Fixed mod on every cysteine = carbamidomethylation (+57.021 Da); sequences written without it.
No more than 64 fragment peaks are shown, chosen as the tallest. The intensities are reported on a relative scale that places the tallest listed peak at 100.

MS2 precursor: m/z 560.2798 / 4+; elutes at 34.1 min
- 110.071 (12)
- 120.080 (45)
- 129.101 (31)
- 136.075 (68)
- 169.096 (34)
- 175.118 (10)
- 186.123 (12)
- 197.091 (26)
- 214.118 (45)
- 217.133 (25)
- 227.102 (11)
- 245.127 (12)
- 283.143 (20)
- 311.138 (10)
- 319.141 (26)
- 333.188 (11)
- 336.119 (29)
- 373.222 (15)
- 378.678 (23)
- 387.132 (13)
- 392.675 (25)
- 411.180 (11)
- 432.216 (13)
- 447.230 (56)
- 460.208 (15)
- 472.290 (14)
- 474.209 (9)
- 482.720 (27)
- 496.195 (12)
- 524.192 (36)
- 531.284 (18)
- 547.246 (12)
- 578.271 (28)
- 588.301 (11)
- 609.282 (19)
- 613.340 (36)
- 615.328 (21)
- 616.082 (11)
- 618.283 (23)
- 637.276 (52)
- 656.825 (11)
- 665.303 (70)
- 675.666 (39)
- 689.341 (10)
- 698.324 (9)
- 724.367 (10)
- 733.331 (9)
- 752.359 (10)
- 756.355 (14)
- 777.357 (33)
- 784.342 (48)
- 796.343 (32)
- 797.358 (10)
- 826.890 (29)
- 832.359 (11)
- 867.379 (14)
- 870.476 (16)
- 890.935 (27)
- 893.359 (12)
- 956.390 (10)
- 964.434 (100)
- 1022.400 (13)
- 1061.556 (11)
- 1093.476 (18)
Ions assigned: 120.080 imm. F; 169.096 internal-PA; 175.118 y1; 186.123 a2; 197.091 b2-NH3; 214.118 b2; 217.133 internal-PF-CO; 227.102 internal-EP; 245.127 internal-PF; 333.188 y3; 373.222 internal-PFK; 447.230 y4; 472.290 internal-PFKV; 474.209 y9-NH3^2; 482.720 y9^2; 547.246 y10^2; 578.271 y5; 665.303 y6; 675.666 y19^3; 698.324 y13^2; 777.357 y15^2; 796.343 y7; 826.890 y16^2; 867.379 y8; 890.935 y17^2; 964.434 y9; 1093.476 y10
Assignment: VNPFKVSASSKEPAMSMNSAR [0.99]
Mods: none
Calculated mass: 2237.0933 Da
Precursor mass error: -1.4 ppm
Share of listed intensity explained: 51%
Bond coverage: 14 of 20
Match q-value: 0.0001
Source protein: WD repeat and HMG-box DNA-binding protein 1 (WDHD1, O75717)
Position in protein: 911-931
Species: Homo sapiens
Neutral mass: 2237.090 Da

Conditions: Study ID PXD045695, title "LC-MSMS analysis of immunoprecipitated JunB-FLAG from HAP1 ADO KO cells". The sample material stems from Homo sapiens. Conditions of this sample: strain: HAP1; material: cells; genotype: ADO knockout, transfected with JUNB-FLAG plasmid; health: chronic myelogenous leukemia derived cell line; treatment: non-targeting control siRNA; dose: 25 nM siRNA; medium: IMDM; extract: JUNB-FLAG immunoprecipitation (Flag-Trap), Arg-C digest. MS instrument: Orbitrap Eclipse | fragmentation: HCD.